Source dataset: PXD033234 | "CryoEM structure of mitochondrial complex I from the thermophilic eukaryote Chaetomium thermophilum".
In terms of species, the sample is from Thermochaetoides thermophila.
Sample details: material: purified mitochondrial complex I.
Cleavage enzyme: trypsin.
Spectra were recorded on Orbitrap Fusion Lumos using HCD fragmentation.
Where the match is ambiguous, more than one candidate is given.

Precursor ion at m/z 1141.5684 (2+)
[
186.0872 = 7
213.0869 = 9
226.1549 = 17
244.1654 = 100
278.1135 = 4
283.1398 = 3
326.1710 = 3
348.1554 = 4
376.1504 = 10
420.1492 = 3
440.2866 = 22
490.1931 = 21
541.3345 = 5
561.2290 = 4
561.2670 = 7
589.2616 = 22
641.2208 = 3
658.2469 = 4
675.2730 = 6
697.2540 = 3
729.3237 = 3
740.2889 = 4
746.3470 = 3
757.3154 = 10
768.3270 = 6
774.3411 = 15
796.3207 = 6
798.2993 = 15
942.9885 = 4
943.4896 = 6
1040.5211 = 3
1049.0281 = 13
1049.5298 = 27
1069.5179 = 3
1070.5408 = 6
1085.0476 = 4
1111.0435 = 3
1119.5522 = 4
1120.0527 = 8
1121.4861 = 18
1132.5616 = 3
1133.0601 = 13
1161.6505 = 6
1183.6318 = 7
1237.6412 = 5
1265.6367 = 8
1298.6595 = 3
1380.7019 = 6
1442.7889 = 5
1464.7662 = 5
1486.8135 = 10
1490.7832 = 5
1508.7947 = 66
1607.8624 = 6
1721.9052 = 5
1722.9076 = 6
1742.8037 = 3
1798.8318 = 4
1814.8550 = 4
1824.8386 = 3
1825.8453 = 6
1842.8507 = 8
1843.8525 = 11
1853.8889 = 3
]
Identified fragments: 244.1654 is y2, 440.2866 is y4, 541.3345 is y5, 1161.6505 is y11, 1298.6595 is y12, 1508.7947 is y14, 1607.8624 is y15, 1721.9052 is y16, 942.9885 is y17 2+, 1049.0281 is y19 2+, 186.0872 is b2, 283.1398 is b3, 561.2290 is b5, 675.2730 is b6, 774.3411 is b7, 1121.4861 is b10, 1842.8507 is b17, 226.1549 is y2-H2O, 1490.7832 is y14-H2O, 1040.5211 is y19-NH3 2+, 658.2469 is b6-NH3, 757.3154 is b7-NH3, 1824.8386 is b17-H2O, 746.3470 is a7, 1814.8550 is a17, 1132.5616 is precursor-H2O 2+, 1133.0601 is precursor-NH3 2+, 213.0869 is int. PD, 278.1135 is int. YN, 348.1554 is int. PID[Cation:Na], 376.1504 is int. PDY, 490.1931 is int. PDYN, 589.2616 is int. PDYNV, 943.4896 is y17 2+ isotope, 1049.5298 is y19 2+ isotope, 1722.9076 is y16 isotope, 1825.8453 is b17-H2O isotope, 1843.8525 is b17 isotope
Peptide call: NAPDYNVPIDIATSTFTPVPK plus a sodium ion in place of a proton (+21.982 Da), site not determined
Estimated probability: 0.90
Protein's organism: Chaetomium thermophilum